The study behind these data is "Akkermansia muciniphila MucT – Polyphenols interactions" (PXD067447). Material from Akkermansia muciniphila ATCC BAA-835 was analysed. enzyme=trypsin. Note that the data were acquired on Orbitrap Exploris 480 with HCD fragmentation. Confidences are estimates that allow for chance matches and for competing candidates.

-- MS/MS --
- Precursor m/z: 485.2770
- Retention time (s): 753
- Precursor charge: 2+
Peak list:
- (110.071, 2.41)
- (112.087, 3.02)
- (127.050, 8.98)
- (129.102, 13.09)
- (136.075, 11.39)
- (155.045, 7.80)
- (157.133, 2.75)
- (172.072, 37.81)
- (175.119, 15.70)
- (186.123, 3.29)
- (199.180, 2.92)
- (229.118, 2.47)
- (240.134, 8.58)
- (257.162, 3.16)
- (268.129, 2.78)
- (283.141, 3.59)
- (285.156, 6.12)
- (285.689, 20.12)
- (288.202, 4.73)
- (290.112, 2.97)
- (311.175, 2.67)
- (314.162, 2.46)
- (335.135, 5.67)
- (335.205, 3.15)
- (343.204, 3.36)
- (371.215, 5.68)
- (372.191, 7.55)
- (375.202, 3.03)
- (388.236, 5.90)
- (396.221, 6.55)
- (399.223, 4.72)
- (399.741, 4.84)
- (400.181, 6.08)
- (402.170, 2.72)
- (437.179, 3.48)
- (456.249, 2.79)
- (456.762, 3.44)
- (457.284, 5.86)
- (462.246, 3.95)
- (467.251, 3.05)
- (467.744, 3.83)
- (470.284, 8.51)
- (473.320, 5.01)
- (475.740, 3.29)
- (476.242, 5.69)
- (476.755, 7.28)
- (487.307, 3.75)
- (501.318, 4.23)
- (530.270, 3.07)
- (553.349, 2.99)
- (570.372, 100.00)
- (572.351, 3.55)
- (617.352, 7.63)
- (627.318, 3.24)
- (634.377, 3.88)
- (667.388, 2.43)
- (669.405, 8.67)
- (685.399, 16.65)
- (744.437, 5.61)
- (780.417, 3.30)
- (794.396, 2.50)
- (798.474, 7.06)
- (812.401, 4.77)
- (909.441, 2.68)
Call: GNLDPGKLR
P(correct): 99%
Molecular formula: C41H72N14O13 | Precursor error: -0.9 ppm | Bonds covered: 7 of 8 | Organism: Akkermansia muciniphila | Measured neutral mass: 968.539 Da | Residues whose order the peaks leave open: G6-K7
Assignments:
112.087 → immonium R-NH3
155.045 → b2-NH3
172.072 → b2
175.119 → y1
186.123 → GK internal
229.118 → LD internal
257.162 → a3
268.129 → b3-NH3
285.156 → b3
285.689 → y5++
288.202 → y2
343.204 → y6++
399.741 → y7++
400.181 → b4
456.762 → y8++
473.320 → y4
553.349 → y5-NH3
570.372 → y5
667.388 → y6-H2O
685.399 → y6
Probably co-isolated: GNYFVGRR (2+, m/z 484.76): b3 335.135, y4 487.307, y5 634.377, b7 794.396